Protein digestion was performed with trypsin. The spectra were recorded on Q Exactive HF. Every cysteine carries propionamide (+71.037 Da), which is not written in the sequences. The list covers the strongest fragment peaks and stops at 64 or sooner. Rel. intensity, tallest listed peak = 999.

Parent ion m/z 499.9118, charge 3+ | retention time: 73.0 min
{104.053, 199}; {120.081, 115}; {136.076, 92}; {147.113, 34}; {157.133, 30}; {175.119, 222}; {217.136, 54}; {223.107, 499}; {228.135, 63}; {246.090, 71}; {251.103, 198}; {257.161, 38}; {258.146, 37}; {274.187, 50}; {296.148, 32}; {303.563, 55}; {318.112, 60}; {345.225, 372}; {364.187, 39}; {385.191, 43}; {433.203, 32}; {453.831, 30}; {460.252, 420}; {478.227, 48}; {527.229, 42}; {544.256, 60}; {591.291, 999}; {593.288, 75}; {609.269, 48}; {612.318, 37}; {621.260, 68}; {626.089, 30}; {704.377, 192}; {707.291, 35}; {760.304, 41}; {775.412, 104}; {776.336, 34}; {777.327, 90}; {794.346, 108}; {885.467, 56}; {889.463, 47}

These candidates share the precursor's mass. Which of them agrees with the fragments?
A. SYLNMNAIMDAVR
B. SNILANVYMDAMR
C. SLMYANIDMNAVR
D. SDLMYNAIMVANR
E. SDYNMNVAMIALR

A, i.e. SYLNMNAIMDAVR. Matched b and y ions: 14 for A, 1 for B, 3 for C, 1 for D and 1 for E.

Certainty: 0.99
Explained peaks: 175.12 (y1 +R), 274.19 (y2 +V), 345.23 (y3 +A), 460.25 (y4 +D), 591.29 (y5 +M), 296.15 (y5++), 704.38 (y6 +I), 775.41 (y7 +A), 889.46 (y8 +N), 251.10 (b2 +SY), 364.19 (b3 +L), 478.23 (b4 +N), 609.27 (b5 +M), 794.35 (b7 +NA), 257.16 (y2-NH3), 776.34 (b7-H2O), 777.33 (b7-NH3), 223.11 (a2), 228.14 (internal-LN), 246.09 (internal-NM), 318.11 (internal-MDA), 104.05 (immonium M), 136.08 (immonium Y)